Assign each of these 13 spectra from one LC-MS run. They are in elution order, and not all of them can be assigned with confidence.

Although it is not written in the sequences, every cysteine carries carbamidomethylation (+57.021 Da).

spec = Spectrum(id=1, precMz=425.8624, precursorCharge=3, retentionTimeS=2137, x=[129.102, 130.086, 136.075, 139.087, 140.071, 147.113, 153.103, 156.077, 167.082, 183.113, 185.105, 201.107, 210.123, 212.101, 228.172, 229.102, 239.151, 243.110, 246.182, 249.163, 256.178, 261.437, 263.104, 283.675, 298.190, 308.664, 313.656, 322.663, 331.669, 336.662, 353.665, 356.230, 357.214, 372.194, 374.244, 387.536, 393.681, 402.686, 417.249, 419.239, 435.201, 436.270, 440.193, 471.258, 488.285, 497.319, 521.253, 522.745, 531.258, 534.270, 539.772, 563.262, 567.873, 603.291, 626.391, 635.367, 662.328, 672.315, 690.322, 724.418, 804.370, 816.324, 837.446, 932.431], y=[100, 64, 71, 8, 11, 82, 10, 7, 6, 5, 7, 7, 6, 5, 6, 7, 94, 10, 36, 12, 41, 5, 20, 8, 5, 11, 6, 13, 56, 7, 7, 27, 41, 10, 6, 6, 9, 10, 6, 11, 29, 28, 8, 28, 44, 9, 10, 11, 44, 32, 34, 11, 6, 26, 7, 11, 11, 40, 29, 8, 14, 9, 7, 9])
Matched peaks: 147.113 (y1+), 246.182 (y2+), 374.244 (y3+), 488.285 (y4+), 256.178 (b2+), 419.239 (b3+), 210.123 (b3++), 534.270 (b4+), 129.102 (y1-H2O+), 130.086 (y1-NH3+), 228.172 (y2-H2O+), 356.230 (y3-H2O+), 357.214 (y3-NH3+), 471.258 (y4-NH3+), 539.772 (y9-H3PO4++), 239.151 (b2-NH3+), 603.291 (b5-H3PO4+), 690.322 (b6-H3PO4+), 804.370 (b7-H3PO4+), 402.686 (b7-H3PO4++), 932.431 (b8-H3PO4+), 243.110 (internal NQ), 435.201 (internal RYD), 136.075 (imm Y)
Top hit: VRYDS(+79.97)SNQVK (85%) / VRYDSS(+79.97)NQVK (15%)
Error: -0.2 ppm | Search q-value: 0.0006 | Protein's organism: Homo sapiens | Neutral mass: 1274.565 Da | Residues whose order the peaks leave open: V1-R2, S5-S6

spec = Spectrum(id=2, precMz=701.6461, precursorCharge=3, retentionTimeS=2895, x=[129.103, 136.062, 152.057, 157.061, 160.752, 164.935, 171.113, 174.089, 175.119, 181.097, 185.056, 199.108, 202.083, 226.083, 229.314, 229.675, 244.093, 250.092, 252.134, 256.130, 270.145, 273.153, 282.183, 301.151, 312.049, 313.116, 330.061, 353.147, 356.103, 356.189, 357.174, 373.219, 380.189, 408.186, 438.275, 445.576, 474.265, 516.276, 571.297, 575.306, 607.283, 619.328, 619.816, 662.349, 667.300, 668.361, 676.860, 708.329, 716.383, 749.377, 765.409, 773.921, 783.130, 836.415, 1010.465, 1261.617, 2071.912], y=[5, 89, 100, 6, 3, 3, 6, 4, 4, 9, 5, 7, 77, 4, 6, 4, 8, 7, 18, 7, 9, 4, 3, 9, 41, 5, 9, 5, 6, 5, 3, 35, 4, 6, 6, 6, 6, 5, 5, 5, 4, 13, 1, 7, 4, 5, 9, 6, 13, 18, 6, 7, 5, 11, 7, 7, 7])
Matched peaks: 175.119 (y1+), 373.219 (y3+), 474.265 (y4+), 575.306 (y5+), 662.349 (y6+), 749.377 (y7+), 836.415 (y8+), 1010.465 (y10+), 202.083 (b2+), 301.151 (b3+), 356.189 (y3-NH3+), 1261.617 (y13-H2O+), 185.056 (b2-NH3+), 174.089 (a2+), 273.153 (a3+), 252.134 (internal PAT-H2O), 270.145 (internal PAT), 357.174 (internal PTAS)
Top hit: SNVSS(+79.97)PATPTASSSSSTTPTR (40%) / SNVSSPAT(+79.97)PTASSSSSTTPTR (25%) / SNVS(+79.97)SPATPTASSSSSTTPTR (10%) / SNVSSPATPT(+79.97)ASSSSSTTPTR (10%)
Protein's organism: Homo sapiens | Neutral mass: 2101.916 Da

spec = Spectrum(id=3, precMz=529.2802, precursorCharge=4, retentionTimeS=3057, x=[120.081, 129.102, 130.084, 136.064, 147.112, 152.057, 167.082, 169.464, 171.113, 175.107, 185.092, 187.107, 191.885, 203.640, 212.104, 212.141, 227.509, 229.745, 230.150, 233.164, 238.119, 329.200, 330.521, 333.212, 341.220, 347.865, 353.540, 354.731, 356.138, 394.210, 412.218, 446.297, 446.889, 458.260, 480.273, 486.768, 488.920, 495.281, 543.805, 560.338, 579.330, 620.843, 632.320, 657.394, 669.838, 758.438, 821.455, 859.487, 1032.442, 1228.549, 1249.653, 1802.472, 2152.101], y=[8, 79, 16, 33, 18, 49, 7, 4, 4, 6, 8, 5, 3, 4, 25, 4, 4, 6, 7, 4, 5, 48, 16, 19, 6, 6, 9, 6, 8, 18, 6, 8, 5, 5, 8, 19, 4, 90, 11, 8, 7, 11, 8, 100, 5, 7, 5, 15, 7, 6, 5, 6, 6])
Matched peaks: 147.112 (y1+), 333.212 (y3+), 446.297 (y4+), 560.338 (y5+), 657.394 (y6+), 329.200 (y6++), 758.438 (y7+), 859.487 (y8+), 230.150 (b2+), 354.731 (b6++), 129.102 (y1-H2O+), 130.084 (y1-NH3+), 212.141 (b2-H2O+), 341.220 (b3-NH3+), 171.113 (b3-NH3++), 495.281 (b9-H3PO4++), 543.805 (b10-H3PO4++), 579.330 (b11-H3PO4++), 669.838 (b12-H2O++), 187.107 (internal SV), 212.104 (internal PN), 412.218 (internal PNIS)
Top hit: KTKPPRPDS(+79.97)PATTPNISVK (99%)
Error: -0.7 ppm | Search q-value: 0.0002 | Protein's organism: Homo sapiens | Neutral mass: 2113.092 Da | Residues whose order the peaks leave open: K1-T2, K3-R6, P7-A11, S17-V18

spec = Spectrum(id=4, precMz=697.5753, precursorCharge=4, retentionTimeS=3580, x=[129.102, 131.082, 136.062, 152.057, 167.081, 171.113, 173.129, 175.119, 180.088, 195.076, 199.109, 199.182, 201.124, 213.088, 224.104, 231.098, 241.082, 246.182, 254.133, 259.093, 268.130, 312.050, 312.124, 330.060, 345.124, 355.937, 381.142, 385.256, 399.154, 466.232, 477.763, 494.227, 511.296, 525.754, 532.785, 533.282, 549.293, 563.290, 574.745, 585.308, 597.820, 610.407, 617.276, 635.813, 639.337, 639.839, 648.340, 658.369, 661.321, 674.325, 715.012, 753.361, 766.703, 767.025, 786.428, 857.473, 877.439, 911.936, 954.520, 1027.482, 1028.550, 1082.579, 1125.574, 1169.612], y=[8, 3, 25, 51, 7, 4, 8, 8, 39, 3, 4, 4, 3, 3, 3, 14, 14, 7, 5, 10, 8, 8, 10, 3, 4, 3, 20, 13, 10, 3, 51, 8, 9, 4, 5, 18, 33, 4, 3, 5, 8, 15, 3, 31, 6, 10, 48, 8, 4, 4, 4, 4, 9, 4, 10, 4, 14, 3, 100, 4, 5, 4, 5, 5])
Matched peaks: 175.119 (y1+), 385.256 (y3+), 610.407 (y5+), 857.473 (y7+), 954.520 (y8+), 477.763 (y8++), 1082.579 (y9+), 1169.612 (y10+), 585.308 (y10++), 877.439 (y16++), 753.361 (y20+++), 259.093 (b2+), 532.785 (y9-H2O++), 533.282 (y9-NH3++), 241.082 (b2-H2O+), 312.124 (b3-H2O+), 399.154 (b4-H2O+), 231.098 (a2+), 173.129 (internal SL-CO), 201.124 (internal SL), 345.124 (internal PCS)
Top hit: EEASLLSHS(+79.97)PGTSNQSQPCSPKPIR (60%) / EEAS(+79.97)LLSHSPGTSNQSQPCSPKPIR (15%) / EEASLLS(+79.97)HSPGTSNQSQPCSPKPIR (10%)
Protein's organism: Homo sapiens | Neutral mass: 2786.272 Da

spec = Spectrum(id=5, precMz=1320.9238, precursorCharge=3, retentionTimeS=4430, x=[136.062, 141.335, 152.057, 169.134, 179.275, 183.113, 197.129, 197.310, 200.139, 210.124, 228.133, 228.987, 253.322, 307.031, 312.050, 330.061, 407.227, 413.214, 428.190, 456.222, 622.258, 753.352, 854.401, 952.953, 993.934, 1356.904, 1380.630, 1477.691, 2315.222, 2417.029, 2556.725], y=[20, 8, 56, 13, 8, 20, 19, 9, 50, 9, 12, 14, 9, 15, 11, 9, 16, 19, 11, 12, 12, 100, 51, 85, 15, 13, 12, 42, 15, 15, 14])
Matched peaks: 413.214 (y3+), 753.352 (y6+), 854.401 (y7+), 1380.630 (y12+), 1477.691 (y13+), 228.133 (b2+), 952.953 (y18-H3PO4++), 210.124 (b2-H2O+), 407.227 (b4-NH3+), 200.139 (a2+), 169.134 (internal VP-CO), 197.129 (internal VP), 428.190 (internal GQNQ)
Top hit: QVPVM(+15.99)QGTGMQGASIQGGSQPGGFS(+79.97)PGQNQVTPQDHEK (55%)
Neutral mass: 3959.750 Da

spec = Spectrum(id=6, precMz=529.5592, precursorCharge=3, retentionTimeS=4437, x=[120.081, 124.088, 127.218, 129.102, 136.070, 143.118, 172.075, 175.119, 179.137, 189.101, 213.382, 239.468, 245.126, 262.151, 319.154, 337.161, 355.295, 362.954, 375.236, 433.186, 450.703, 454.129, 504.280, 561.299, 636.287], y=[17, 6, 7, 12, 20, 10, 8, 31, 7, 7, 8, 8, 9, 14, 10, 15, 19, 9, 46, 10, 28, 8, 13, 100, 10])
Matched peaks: 175.119 (y1+), 262.151 (y2+), 375.236 (y3+), 504.280 (y4+), 561.299 (y5+), 337.161 (b3+), 245.126 (y2-NH3+), 319.154 (b3-H2O+), 120.081 (imm F)
Top hit: AQHPDYS(+79.97)FGELSR (80%) / AQHPDY(+79.97)SFGELSR (20%)
Protein's organism: Homo sapiens | Neutral mass: 1585.656 Da

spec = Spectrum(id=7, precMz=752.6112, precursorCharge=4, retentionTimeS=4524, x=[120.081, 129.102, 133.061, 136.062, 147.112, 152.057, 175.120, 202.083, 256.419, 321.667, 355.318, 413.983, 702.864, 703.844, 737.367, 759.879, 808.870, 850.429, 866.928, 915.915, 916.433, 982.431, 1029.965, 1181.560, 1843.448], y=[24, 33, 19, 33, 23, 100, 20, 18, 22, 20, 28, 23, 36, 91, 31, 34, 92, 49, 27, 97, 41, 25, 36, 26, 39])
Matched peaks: 147.112 (y1+), 850.429 (y8+), 916.433 (y17++), 808.870 (b15++), 915.915 (b17++), 1029.965 (b19++), 129.102 (y1-H2O+), 759.879 (b15-H3PO4++), 866.928 (b17-H3PO4++), 1181.560 (b23-H3PO4++), 202.083 (internal SN)
Top hit: KAS(+79.97)PEAASTPRDPIDVDLDVSNTTTAQK (60%) / KASPEAAST(+79.97)PRDPIDVDLDVSNTTTAQK (15%) / KASPEAAS(+79.97)TPRDPIDVDLDVSNTTTAQK (10%)
Protein's organism: Homo sapiens | Neutral mass: 3006.416 Da

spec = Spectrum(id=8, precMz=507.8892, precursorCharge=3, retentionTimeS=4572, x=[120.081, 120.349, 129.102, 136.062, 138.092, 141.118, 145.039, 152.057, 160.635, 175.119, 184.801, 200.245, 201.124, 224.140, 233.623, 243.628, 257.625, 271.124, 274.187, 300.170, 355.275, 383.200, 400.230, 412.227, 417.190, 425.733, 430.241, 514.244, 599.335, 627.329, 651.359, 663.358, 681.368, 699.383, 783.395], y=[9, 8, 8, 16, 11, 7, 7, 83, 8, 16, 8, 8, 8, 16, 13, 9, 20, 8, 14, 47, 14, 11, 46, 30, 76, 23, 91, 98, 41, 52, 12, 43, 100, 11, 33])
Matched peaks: 175.119 (y1+), 274.187 (y2+), 417.190 (b3+), 514.244 (b4+), 257.625 (b4++), 627.329 (b5+), 430.241 (y4-H3PO4+), 271.124 (b2-NH3+), 599.335 (a5+), 201.124 (internal LS)
Top hit: MREPLSS(+79.97)ISS(+79.97)VR (55%) / MREPLSS(+79.97)IS(+79.97)SVR (20%) / MREPLS(+79.97)SISS(+79.97)VR (15%) / MREPLS(+79.97)SIS(+79.97)SVR (10%)
Protein's organism: Homo sapiens | Neutral mass: 1520.646 Da

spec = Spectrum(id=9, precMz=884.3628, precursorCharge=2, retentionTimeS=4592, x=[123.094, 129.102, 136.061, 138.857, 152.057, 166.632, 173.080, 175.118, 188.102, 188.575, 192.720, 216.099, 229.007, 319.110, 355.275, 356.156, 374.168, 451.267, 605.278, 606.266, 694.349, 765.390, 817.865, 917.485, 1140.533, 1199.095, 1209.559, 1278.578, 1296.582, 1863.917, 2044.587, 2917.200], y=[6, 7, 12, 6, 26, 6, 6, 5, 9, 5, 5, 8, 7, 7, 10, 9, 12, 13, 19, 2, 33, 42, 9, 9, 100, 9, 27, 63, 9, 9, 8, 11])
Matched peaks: 175.118 (y1+), 451.267 (y3+), 694.349 (y6+), 765.390 (y7+), 1140.533 (y10+), 374.168 (b4+), 1209.559 (y11-H3PO4+), 605.278 (y11-H3PO4++), 1296.582 (y12-H3PO4+), 356.156 (b4-H2O+), 188.102 (internal TN-CO), 216.099 (internal TN)
Top hit: GTNTSS(+79.97)PYDAGADYLR (90%)
Error: -2.2 ppm | Protein's organism: Homo sapiens | Neutral mass: 1766.711 Da | Residues whose order the peaks leave open: G1-T4, S5-S6, P7-D9, G11-D13, Y14-L15

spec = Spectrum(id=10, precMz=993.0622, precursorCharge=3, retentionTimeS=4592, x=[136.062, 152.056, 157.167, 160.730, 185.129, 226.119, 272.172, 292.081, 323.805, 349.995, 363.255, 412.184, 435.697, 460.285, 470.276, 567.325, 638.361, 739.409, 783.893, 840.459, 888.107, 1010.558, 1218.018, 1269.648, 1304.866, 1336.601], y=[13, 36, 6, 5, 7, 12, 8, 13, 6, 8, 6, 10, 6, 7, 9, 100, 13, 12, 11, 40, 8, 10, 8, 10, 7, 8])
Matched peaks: 272.172 (y2+), 470.276 (y4+), 567.325 (y5+), 638.361 (y6+), 739.409 (y7+), 840.459 (y8+), 1010.558 (y10+), 1269.648 (y13+), 292.081 (b2+), 226.119 (internal PQ), 412.184 (internal PQAD)
Top hit: MCY(+79.97)QCESEDEPQADGSGLTTAPPTPR (35%) / MCYQCES(+79.97)EDEPQADGSGLTTAPPTPR (35%) / MCYQCESEDEPQADGS(+79.97)GLTTAPPTPR (15%)
Protein's organism: Homo sapiens | Neutral mass: 2976.165 Da

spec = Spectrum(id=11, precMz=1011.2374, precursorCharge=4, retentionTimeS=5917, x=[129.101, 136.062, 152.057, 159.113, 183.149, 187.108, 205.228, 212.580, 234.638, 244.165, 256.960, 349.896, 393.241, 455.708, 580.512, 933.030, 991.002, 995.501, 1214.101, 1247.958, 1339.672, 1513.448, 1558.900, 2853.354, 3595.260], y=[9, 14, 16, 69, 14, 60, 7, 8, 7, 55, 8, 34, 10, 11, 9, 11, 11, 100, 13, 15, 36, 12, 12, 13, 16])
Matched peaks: 244.165 (y2+), 1339.672 (y12+), 995.501 (y18++), 187.108 (b2+), 129.101 (y1-H2O+), 159.113 (a2+)
Top hit: SVVSDLEADDVKGSVPLSSS(+79.97)PPATHFPDETEITNPVPK (25%) / SVVSDLEADDVKGS(+79.97)VPLSSSPPATHFPDETEITNPVPK (10%) / SVVSDLEADDVKGSVPLS(+79.97)SSPPATHFPDETEITNPVPK (10%) / SVVS(+79.97)DLEADDVKGSVPLSSSPPATHFPDETEITNPVPK (10%)
Neutral mass: 4040.920 Da

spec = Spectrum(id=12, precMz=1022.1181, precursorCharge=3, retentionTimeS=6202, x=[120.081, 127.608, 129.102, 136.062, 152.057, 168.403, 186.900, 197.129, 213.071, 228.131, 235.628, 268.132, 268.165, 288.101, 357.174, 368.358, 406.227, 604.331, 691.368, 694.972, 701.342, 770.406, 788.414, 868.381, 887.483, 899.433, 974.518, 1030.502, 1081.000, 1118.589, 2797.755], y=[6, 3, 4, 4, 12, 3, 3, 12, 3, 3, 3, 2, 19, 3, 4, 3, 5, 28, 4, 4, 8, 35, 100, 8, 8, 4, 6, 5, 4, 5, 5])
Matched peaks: 406.227 (y4+), 604.331 (y6+), 691.368 (y7+), 788.414 (y8+), 887.483 (y9+), 974.518 (y10+), 1030.502 (b10+), 129.102 (y1-H2O+), 770.406 (y8-H2O+), 197.129 (b2-H2O+), 268.165 (b3-H2O+), 357.174 (internal PTSA)
Top hit: LTALNDSSLDLSMDSDNS(+79.97)MSVPSPTSATK (30%) / LTALNDSSLDLS(+79.97)MDSDNSMSVPSPTSATK (25%) / LTALNDSSLDLSMDS(+79.97)DNSMSVPSPTSATK (25%)
Neutral mass: 3063.332 Da

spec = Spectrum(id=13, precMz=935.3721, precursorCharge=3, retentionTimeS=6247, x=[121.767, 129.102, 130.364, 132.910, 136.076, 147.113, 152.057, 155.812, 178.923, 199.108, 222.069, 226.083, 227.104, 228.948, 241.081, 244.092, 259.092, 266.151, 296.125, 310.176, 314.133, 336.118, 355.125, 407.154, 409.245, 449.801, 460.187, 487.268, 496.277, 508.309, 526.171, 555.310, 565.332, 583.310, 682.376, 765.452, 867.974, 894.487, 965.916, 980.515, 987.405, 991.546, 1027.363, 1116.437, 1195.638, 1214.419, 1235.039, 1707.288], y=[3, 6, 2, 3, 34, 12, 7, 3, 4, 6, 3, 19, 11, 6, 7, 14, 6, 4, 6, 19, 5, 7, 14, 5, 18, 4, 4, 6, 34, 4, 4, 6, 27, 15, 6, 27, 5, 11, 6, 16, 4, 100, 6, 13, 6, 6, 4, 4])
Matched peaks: 147.113 (y1+), 310.176 (y2+), 409.245 (y3+), 508.309 (y4+), 565.332 (y5+), 765.452 (y7+), 894.487 (y8+), 991.546 (y9+), 496.277 (y9++), 129.102 (y1-H2O+), 487.268 (y9-H2O++), 460.187 (b5-H2O+), 1214.419 (b11-H3PO4+), 199.108 (internal EP-CO), 226.083 (internal EN-H2O), 227.104 (internal EP), 241.081 (internal EE-H2O), 244.092 (internal EN), 259.092 (internal EE), 296.125 (internal PES-H2O), 314.133 (internal PES), 336.118 (internal YGD), 407.154 (internal AYGD), 583.310 (internal PESLGV), 136.076 (imm Y)
Top hit: AAYGDLS(+79.97)S(+79.97)EEEEENEPESLGVVYK (65%) / AAY(+79.97)GDLS(+79.97)SEEEEENEPESLGVVYK (15%) / AAY(+79.97)GDLSS(+79.97)EEEEENEPESLGVVYK (10%)
Protein's organism: Homo sapiens | Neutral mass: 2803.094 Da

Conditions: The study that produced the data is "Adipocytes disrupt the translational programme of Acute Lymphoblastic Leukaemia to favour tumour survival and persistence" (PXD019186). Sample species: Homo sapiens. Sample details: strain: Nalm-6; material: leukaemia cells isolated from co-culture; health: acute lymphoblastic leukaemia; medium: RPMI 1640 with 10% FBS; extract: phosphopeptides (TiO2 enrichment). Protease for the digest: trypsin. The instrument was Q Exactive.